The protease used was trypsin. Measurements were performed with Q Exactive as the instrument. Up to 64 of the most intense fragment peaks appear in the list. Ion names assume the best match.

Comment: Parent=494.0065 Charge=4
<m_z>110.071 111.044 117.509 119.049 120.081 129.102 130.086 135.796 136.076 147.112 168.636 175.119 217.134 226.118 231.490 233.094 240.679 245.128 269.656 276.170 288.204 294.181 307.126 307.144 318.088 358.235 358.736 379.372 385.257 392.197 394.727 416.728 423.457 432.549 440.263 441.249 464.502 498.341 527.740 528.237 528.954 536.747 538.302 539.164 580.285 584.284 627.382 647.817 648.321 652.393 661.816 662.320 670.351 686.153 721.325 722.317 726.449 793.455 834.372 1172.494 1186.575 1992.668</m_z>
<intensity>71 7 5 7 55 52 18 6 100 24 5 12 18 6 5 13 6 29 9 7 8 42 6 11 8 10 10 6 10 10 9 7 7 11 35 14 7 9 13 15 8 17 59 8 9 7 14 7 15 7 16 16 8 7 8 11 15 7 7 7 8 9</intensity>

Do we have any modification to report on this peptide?
No reportable modification.

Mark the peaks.
147.112 is y1, 294.181 is y2, 441.249 is y3, 538.302 is y4, 269.656 is y4++, 394.727 is y6++, 834.372 is b7, 536.747 is b9++, 661.816 is b11++, 129.102 is y1-H2O, 130.086 is y1-NH3, 276.170 is y2-H2O, 527.740 is b9-H2O++, 528.237 is b9-NH3++, 584.284 is b10-H2O++, 217.134 is internal-PF-CO, 245.128 is internal-PF, 392.197 is internal-PFF, 110.071 is immonium H, 120.081 is immonium F, 136.076 is immonium Y, 662.320 is b11++ M+1

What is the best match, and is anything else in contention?
YDKNQNAHTIHLPFFK [0.99]

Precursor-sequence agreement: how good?
Error in ppm: +0.7 (calculated m/z 494.0062).